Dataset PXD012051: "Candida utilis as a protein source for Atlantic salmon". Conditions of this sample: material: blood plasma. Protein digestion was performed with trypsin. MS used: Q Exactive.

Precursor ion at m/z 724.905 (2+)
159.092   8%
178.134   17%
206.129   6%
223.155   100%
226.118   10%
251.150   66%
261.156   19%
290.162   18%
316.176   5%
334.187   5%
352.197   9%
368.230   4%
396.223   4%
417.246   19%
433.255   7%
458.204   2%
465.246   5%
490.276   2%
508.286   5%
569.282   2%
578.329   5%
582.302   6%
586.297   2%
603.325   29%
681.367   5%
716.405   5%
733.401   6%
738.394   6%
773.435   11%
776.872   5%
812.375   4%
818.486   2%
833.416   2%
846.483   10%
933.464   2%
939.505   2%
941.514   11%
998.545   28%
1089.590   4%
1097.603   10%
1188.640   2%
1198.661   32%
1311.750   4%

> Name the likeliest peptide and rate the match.
HITVGPAGIWGVNK
Estimated confidence: confident, 99%

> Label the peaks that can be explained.
159.092 -> imm W, 223.155 -> a_2, 226.118 -> int GPA, 251.150 -> b_2, 261.156 -> y_2, 334.187 -> b_3-H2O, 352.197 -> b_3, 417.246 -> y_4, 433.255 -> b_4-H2O, 490.276 -> b_5-H2O, 508.286 -> b_5, 582.302 -> int PAGIWG, 586.297 -> y_5-NH3, 603.325 -> y_5, 716.405 -> y_6, 733.401 -> b_8, 773.435 -> y_7, 818.486 -> a_9, 846.483 -> b_9, 941.514 -> y_9, 998.545 -> y_10, 1089.590 -> b_11, 1097.603 -> y_11, 1188.640 -> b_12, 1198.661 -> y_12, 1311.750 -> y_13

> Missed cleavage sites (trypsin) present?
Missed cleavages: none.

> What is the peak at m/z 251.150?
m/z 251.150: b_2, the first 2 residues (HI), charge 1+.

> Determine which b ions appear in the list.
b2, b3, b5, b8, b9, b11 and b12.

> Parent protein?
Fish-egg lectin (LOC106593762, A0A1S3QLI1), residues 83 to 96; number of other genes with the same peptide: 3.